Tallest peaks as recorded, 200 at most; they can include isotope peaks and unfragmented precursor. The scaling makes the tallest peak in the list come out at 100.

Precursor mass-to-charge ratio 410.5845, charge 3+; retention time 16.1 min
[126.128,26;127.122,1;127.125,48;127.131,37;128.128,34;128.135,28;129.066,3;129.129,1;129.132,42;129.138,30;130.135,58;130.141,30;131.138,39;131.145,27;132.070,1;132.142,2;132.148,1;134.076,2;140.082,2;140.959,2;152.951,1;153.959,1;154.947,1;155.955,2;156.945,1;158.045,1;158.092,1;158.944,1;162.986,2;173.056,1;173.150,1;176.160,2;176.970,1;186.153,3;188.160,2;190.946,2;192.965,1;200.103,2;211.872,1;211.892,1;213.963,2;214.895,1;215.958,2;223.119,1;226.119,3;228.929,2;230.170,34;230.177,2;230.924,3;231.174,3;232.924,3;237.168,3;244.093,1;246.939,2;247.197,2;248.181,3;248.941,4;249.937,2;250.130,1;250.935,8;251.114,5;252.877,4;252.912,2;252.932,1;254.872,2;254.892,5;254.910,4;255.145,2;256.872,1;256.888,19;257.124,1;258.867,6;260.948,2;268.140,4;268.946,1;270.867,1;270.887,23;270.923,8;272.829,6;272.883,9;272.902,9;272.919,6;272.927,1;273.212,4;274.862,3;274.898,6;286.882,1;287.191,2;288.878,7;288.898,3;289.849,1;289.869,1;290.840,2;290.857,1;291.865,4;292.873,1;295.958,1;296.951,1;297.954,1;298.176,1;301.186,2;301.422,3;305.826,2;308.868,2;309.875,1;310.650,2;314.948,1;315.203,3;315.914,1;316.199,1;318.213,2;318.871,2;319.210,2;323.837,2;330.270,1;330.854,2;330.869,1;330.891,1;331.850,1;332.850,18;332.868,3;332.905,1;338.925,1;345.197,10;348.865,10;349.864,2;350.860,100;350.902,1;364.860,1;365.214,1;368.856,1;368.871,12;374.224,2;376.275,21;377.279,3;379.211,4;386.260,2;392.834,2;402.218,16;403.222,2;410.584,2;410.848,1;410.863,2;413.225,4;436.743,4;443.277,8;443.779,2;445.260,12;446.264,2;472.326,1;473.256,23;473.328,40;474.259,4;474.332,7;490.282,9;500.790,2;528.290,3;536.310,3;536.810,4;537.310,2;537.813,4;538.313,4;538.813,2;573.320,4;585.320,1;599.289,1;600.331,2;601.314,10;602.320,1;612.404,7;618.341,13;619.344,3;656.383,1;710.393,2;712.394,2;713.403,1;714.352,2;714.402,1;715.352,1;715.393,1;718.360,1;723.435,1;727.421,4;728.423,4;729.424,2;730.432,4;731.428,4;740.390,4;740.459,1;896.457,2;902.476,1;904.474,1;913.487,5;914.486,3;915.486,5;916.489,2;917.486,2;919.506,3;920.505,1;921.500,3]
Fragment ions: y1 +K[+229.1629] = 376.275, y2 +P = 473.328, y2²⁺ = 237.168, y6²⁺ = 443.277, b1 +[+229.1629]-N[+0.9840] = 345.197, b2 +G = 402.218, b3 +A = 473.256, b4 +Q = 601.314, b5²⁺ +R = 379.211, y3-NH3 = 612.404, y4-NH3 = 740.459, b5-NH3 = 740.390, a2 = 374.224, a3 = 445.260, a4 = 573.320, precursor³⁺ = 410.584, GAQ internal = 257.124, GAQR internal = 413.225, whole tag = 230.170, reporter ion = 126.128, reporter ion = 127.122, reporter ion = 127.125, reporter ion = 127.131, reporter ion = 128.128, reporter ion = 128.135, reporter ion = 129.129, reporter ion = 129.132, reporter ion = 129.138, reporter ion = 130.135, reporter ion = 130.141, reporter ion = 131.138, reporter ion = 131.145, reporter ion iso1 = 132.142, reporter ion iso1 = 132.148, whole tag iso1 = 231.174, y1 iso1 = 377.279, b2 iso1 = 403.222, y6²⁺ iso1 = 443.779, a3 iso1 = 446.264, b3 iso1 = 474.259, y2 iso1 = 474.332, b4 iso1 = 602.320
ID: [+229.1629]-N[+0.9840]GAQRPK[+229.1629] (99%)
Modified residues: a TMT 6/10/11-plex tag on the N-terminus, deamidation on N1 and a TMT 6/10/11-plex tag on K7; Formula: C47[13C]8H94N14[15N]2O15; Cleavages seen: 6 of 6; Source protein: Metabotropic glutamate receptor 3 (Grm3, Q9QYS2); Taxon: Mus musculus; Precursor neutral mass: 1228.732 Da

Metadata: The material is from Mus musculus. Sample details: run type: fraction series; material: hippocampus; time: 12 months of age; extract: RIPA-insoluble fraction (8 M urea, 2% SDS); tmt mix: wild type and N40K transgenic; fraction: 36. Proteins were subjected to digestion with trypsin. The mass spectrometer used was Q Exactive HF, with HCD as the fragmentation method.